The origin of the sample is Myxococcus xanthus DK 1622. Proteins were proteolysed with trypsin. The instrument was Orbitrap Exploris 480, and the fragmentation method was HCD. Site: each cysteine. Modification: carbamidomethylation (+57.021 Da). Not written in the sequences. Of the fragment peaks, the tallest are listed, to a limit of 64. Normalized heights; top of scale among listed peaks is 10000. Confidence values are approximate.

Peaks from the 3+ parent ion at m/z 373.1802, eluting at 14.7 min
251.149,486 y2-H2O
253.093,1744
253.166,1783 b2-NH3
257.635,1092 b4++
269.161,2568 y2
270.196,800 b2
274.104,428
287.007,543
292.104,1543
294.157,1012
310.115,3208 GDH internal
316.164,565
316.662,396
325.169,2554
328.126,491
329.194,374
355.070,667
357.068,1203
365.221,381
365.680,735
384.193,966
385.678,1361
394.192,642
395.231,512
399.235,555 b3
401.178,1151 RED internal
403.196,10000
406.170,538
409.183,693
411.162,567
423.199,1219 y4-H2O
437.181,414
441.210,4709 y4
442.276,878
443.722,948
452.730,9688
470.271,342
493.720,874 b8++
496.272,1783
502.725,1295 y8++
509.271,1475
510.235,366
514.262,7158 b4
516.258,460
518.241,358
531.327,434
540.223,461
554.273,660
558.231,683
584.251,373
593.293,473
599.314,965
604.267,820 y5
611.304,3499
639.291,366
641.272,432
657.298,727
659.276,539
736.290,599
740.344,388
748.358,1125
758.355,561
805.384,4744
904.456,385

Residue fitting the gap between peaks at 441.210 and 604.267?
The gap equals 163.057 and corresponds to tyrosine (Y), which has a residue mass of 163.063.

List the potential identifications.
LREDYGDHL
Match confidence: 99%

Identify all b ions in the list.
b2, b3, b4 and b8.

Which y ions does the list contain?
y2, y4, y5 and y8.

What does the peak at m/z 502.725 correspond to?
Peak m/z 502.725 -> y8++: the last 8 residues (REDYGDHL), charge 2+.